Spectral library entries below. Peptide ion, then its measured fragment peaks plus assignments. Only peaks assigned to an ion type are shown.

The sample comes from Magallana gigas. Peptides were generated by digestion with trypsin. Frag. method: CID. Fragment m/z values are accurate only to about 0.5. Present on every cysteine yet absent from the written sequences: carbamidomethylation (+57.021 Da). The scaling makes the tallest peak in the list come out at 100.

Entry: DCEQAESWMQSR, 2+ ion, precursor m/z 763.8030
m/z:262.2 | intensity:13 | ion:y2
m/z:390.3 | intensity:32 | ion:y3
m/z:405.1 | intensity:13 | ion:b3
m/z:521.3 | intensity:61 | ion:y4
m/z:533.2 | intensity:18 | ion:b4
m/z:604.2 | intensity:34 | ion:b5
m/z:626.4 | intensity:13 | ion:y10²⁺
m/z:707.4 | intensity:46 | ion:y5
m/z:708.4 | intensity:20 | ion:y5 iso1
m/z:715.3 | intensity:12 | ion:b6-H2O
m/z:733.3 | intensity:71 | ion:b6
m/z:734.4 | intensity:20 | ion:b6 iso1
m/z:754.9 | intensity:62 | ion:precursor-H2O²⁺
m/z:794.4 | intensity:100 | ion:y6
m/z:795.4 | intensity:32 | ion:y6 iso1
m/z:820.2 | intensity:27 | ion:b7
m/z:923.4 | intensity:59 | ion:y7
m/z:924.4 | intensity:22 | ion:y7 iso1
m/z:988.4 | intensity:17 | ion:b8-H2O
m/z:994.4 | intensity:60 | ion:y8
m/z:995.5 | intensity:18 | ion:y8 iso1
m/z:1006.4 | intensity:35 | ion:b8
m/z:1007.4 | intensity:24 | ion:b8 iso1
m/z:1122.5 | intensity:20 | ion:y9
m/z:1137.4 | intensity:22 | ion:b9
m/z:1251.6 | intensity:20 | ion:y10
m/z:1265.5 | intensity:22 | ion:b10
ID confidence: 0.99

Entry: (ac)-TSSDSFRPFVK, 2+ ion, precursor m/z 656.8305
m/z:246.2 | intensity:5 | ion:y2
m/z:440.9 | intensity:46 | ion:y7²⁺
m/z:490.3 | intensity:39 | ion:y4
m/z:491.2 | intensity:10 | ion:y4 iso1
m/z:498.4 | intensity:10 | ion:y8²⁺
m/z:502.3 | intensity:6 | ion:b5-H2O
m/z:520.2 | intensity:8 | ion:b5
m/z:541.9 | intensity:21 | ion:y9²⁺
m/z:585.4 | intensity:60 | ion:y10²⁺
m/z:629.4 | intensity:6 | ion:y5-NH3
m/z:646.4 | intensity:12 | ion:y5
m/z:648.0 | intensity:100 | ion:precursor-H2O²⁺
m/z:793.5 | intensity:23 | ion:y6
m/z:794.5 | intensity:7 | ion:y6 iso1
m/z:823.3 | intensity:54 | ion:b7
m/z:824.3 | intensity:18 | ion:b7 iso1
m/z:880.5 | intensity:17 | ion:y7
m/z:881.5 | intensity:6 | ion:y7 iso1
m/z:995.5 | intensity:11 | ion:y8
m/z:996.5 | intensity:8 | ion:y8 iso1
m/z:1067.4 | intensity:23 | ion:b9
m/z:1068.4 | intensity:13 | ion:b9 iso1
m/z:1082.5 | intensity:5 | ion:y9
m/z:1166.5 | intensity:41 | ion:b10
m/z:1167.5 | intensity:19 | ion:b10 iso1
ID confidence: 0.99

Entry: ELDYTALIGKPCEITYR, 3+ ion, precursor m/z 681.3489
m/z:533.8 | intensity:23 | ion:y8²⁺
m/z:562.4 | intensity:88 | ion:y9²⁺
m/z:604.3 | intensity:9 | ion:b5-H2O
m/z:618.9 | intensity:100 | ion:y10²⁺
m/z:711.0 | intensity:36 | ion:y12²⁺
m/z:761.6 | intensity:31 | ion:y13²⁺
m/z:788.4 | intensity:35 | ion:b7-H2O
m/z:789.6 | intensity:16 | ion:b7-H2O iso1
m/z:843.2 | intensity:10 | ion:y14²⁺
m/z:900.5 | intensity:32 | ion:y15²⁺
m/z:919.5 | intensity:7 | ion:b8
m/z:938.5 | intensity:12 | ion:y7
ID confidence: 0.99